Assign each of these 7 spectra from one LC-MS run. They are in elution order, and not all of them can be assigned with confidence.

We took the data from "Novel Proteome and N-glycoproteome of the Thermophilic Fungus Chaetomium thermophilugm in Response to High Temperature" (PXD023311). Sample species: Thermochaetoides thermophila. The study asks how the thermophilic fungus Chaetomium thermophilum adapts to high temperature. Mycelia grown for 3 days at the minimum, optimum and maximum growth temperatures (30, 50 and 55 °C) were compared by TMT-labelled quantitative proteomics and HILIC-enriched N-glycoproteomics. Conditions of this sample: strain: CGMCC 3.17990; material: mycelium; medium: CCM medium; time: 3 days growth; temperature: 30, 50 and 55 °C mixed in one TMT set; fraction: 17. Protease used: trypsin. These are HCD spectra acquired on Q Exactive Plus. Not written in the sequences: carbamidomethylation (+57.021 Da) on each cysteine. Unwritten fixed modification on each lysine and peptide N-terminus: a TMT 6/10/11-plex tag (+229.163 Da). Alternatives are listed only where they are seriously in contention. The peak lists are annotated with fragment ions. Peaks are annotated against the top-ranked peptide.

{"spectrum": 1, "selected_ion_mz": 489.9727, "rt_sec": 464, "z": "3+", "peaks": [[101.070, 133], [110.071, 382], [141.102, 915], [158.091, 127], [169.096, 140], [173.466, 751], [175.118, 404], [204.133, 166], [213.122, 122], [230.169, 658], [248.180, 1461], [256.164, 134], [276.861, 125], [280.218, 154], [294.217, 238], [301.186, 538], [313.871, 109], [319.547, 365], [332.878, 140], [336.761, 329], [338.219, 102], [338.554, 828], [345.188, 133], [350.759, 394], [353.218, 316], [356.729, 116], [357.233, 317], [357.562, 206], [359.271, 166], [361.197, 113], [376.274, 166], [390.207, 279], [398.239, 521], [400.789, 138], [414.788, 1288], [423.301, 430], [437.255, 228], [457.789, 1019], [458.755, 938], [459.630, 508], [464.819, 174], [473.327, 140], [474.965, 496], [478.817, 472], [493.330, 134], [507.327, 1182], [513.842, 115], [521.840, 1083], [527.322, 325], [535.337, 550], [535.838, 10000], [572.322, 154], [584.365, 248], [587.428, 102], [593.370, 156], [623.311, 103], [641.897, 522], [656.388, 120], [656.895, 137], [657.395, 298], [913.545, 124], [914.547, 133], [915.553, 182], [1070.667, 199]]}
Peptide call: unknown

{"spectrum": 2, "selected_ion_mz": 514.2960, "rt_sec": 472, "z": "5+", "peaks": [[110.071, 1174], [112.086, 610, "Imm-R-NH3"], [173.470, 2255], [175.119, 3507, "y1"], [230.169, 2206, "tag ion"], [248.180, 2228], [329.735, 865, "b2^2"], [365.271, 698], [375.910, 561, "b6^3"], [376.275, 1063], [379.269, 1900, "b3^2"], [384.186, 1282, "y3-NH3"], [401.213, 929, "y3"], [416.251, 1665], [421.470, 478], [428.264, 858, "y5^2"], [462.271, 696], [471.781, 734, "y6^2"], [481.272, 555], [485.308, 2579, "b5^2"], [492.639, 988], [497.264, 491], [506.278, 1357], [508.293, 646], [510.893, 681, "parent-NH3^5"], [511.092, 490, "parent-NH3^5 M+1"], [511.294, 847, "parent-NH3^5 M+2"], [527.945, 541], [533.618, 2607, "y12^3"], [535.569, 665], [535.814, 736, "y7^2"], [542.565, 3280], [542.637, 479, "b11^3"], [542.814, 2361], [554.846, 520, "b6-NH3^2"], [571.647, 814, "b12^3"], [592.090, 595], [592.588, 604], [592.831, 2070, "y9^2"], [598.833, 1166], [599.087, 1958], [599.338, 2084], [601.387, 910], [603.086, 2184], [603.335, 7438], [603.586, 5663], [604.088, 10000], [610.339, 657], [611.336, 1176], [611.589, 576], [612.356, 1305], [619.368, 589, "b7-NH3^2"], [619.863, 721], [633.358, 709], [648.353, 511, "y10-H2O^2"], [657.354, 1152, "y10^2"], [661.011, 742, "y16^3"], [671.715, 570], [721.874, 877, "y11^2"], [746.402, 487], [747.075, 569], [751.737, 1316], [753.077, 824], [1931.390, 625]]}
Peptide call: KAVPDREEGGQSPKPER (prob. 98%)

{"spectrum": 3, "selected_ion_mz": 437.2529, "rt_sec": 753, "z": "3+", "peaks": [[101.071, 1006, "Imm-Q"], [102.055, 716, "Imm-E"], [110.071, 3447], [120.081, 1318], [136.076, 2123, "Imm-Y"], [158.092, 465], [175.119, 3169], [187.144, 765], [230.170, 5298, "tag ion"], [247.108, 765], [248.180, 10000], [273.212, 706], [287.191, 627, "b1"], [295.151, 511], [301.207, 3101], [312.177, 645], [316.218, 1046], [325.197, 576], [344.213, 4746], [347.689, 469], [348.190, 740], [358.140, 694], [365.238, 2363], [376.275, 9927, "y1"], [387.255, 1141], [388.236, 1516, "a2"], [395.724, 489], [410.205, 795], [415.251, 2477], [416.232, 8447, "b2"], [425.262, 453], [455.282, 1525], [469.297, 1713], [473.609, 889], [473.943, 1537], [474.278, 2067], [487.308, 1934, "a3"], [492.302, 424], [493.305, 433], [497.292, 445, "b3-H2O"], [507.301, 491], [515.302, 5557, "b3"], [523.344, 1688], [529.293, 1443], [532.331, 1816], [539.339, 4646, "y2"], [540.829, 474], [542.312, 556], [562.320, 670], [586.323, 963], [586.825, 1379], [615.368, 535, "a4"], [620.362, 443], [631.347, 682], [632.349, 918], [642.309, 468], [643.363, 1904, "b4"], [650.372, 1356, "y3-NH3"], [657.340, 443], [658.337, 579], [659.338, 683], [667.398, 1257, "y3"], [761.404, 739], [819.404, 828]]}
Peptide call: GEVQQYK (prob. 90%)

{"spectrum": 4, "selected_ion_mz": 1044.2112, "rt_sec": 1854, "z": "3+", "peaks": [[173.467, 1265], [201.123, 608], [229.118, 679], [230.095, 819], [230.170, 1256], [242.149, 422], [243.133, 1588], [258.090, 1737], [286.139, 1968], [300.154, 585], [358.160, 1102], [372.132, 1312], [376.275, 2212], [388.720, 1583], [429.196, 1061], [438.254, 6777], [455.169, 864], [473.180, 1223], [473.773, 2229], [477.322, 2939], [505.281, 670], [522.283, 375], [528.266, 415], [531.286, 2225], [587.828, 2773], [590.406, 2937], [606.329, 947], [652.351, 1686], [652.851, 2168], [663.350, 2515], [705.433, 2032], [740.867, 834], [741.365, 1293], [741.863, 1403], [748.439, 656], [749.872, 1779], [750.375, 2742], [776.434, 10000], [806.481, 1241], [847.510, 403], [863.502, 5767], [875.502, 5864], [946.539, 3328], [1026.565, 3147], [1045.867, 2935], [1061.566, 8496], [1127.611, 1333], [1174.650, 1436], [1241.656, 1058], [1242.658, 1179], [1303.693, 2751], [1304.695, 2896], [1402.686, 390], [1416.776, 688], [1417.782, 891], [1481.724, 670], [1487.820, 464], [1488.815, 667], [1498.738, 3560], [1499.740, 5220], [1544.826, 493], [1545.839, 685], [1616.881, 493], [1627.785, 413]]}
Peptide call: not identified

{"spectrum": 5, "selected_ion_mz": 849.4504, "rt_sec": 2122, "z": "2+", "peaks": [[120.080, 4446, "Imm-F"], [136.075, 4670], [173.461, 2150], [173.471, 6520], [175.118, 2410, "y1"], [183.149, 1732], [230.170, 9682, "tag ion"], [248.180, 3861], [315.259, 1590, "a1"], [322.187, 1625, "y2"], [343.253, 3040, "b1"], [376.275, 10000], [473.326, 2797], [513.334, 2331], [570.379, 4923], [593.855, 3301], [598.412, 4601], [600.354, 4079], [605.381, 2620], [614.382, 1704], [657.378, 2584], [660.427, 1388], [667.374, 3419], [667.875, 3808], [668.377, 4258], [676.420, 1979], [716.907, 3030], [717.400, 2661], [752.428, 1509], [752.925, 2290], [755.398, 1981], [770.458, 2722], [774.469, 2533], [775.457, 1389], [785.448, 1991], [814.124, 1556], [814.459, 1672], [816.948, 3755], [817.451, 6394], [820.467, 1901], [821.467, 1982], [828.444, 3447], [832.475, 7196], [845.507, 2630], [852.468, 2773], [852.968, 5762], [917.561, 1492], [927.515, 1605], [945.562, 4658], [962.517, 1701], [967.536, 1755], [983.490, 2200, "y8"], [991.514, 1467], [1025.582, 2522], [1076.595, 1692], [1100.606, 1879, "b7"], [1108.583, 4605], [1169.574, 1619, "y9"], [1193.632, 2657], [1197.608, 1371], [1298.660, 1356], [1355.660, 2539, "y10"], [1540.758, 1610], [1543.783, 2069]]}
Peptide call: LWWTQGVFEFR (prob. 85%)

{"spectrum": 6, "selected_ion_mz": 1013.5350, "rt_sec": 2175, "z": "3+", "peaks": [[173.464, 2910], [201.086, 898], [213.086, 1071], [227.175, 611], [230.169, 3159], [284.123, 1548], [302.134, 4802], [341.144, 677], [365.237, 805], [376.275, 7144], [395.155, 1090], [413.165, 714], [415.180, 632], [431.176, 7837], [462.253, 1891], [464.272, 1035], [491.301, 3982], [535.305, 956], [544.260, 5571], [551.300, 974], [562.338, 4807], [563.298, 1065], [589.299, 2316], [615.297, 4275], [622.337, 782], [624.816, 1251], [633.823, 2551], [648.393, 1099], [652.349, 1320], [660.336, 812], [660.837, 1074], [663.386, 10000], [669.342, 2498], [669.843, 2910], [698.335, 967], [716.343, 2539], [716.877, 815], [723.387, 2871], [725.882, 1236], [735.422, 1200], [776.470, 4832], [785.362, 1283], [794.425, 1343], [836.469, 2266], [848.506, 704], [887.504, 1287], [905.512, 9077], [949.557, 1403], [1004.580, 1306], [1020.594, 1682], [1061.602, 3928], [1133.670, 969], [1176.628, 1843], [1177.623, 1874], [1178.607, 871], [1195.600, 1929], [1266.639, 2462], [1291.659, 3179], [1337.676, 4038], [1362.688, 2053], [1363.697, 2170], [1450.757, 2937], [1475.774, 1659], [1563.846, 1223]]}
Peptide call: unassigned

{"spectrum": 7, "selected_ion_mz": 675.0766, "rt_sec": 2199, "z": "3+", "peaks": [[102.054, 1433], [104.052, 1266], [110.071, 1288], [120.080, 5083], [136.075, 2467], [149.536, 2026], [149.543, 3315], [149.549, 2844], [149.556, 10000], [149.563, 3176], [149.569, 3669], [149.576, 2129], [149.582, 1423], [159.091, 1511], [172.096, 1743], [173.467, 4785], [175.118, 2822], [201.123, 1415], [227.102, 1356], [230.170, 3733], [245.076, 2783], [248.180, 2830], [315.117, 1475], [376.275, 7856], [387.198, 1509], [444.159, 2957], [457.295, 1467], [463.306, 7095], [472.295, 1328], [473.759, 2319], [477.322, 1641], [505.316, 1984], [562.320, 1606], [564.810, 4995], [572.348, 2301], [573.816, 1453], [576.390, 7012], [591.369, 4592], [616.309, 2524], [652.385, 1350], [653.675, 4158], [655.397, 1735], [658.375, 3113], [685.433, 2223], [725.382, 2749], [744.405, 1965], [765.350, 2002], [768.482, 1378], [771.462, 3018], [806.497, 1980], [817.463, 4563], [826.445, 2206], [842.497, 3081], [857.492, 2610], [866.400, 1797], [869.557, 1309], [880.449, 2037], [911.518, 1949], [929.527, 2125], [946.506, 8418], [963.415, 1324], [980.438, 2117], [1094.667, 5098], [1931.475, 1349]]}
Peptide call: no peptide assigned